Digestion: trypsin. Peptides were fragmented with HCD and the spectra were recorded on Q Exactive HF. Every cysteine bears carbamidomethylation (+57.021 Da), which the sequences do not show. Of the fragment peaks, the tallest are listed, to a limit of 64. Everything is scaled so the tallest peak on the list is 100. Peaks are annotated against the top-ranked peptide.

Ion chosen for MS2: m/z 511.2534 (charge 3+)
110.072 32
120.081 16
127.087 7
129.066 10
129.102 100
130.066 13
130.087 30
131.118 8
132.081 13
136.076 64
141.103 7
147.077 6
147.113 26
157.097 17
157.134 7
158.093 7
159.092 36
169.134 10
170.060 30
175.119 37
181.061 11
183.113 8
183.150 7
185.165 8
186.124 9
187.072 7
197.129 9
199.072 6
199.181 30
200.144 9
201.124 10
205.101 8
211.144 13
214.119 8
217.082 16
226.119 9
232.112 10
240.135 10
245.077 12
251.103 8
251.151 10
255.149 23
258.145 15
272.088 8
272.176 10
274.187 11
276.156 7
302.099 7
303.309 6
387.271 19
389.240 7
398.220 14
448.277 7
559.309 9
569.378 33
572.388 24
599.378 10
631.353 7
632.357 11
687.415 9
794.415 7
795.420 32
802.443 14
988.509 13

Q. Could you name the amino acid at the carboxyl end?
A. Arginine, written R.

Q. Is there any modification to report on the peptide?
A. No modifications to list.

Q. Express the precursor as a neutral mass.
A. Take the m/z, subtract 1.00728, multiply what remains by 3, and you get 1530.738 Da.

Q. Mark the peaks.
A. {"175.119": "y1 +R", "274.187": "y2 +V", "387.271": "y3 +I", "572.388": "y5 +GK", "687.415": "y6 +D", "802.443": "y7 +D", "988.509": "y9 +GE", "158.093": "y1-NH3", "272.176": "a2", "159.092": "imm. W"}

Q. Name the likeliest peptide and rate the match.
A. WLDEGEDDGKIVR - 0.99

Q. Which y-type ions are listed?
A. y1, y2, y3, y5, y6, y7 and y9.